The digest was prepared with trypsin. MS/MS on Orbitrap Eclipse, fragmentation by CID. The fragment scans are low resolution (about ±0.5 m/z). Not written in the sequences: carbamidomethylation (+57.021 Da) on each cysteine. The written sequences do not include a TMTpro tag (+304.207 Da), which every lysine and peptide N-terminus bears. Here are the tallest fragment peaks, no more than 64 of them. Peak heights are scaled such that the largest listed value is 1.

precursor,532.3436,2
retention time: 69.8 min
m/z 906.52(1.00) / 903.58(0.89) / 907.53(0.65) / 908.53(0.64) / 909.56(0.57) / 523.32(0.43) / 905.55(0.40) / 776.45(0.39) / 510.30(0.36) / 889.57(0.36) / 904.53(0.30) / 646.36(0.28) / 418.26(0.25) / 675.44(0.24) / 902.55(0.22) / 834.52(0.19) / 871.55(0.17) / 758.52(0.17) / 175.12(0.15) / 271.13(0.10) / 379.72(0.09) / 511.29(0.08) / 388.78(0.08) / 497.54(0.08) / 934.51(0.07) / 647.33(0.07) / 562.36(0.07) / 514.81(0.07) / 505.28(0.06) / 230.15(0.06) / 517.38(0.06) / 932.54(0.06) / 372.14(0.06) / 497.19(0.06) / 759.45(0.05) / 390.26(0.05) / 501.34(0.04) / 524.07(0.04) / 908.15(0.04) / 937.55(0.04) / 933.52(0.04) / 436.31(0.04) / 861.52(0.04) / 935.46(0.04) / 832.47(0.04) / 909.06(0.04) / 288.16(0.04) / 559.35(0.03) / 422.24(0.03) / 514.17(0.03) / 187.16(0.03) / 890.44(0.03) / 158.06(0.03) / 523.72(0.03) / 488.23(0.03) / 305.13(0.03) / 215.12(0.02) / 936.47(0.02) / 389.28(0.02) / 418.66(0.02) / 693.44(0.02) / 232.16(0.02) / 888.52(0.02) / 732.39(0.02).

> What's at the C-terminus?
Arginine (R).

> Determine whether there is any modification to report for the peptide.
No, none to report.

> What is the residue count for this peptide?
It contains 7 residues.

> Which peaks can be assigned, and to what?
y1 +R 175.12, y2 +L 288.16, y3 +T 389.28, y5 +GL 559.35, y6 +S 646.36, b1 +L 418.26, b2 +S 505.28, b3 +G 562.36, b4 +L 675.44, b5 +T 776.45, b6 +L 889.57, y1-NH3 158.06, b5-H2O 758.52, b6-H2O 871.55, a1 390.26, a6 861.52, y2-NH3 or y5-H2O++ 271.13, parent-H2O++ 523.32, y6 iso1 647.33, b5-H2O iso1 759.45, b6 iso1 890.44

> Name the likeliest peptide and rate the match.
LSGLTLR
Confidence: 99%

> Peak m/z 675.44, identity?
The ion b4 accounts for m/z 675.44: the first 4 residues (LSGL), charge 1+.

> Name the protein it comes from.
Thioredoxin reductase (trxB, A0ABY3WY69), residues 214 to 220 (shared; other genes: 1).

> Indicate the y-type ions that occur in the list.
y1, y2, y3, y5 and y6.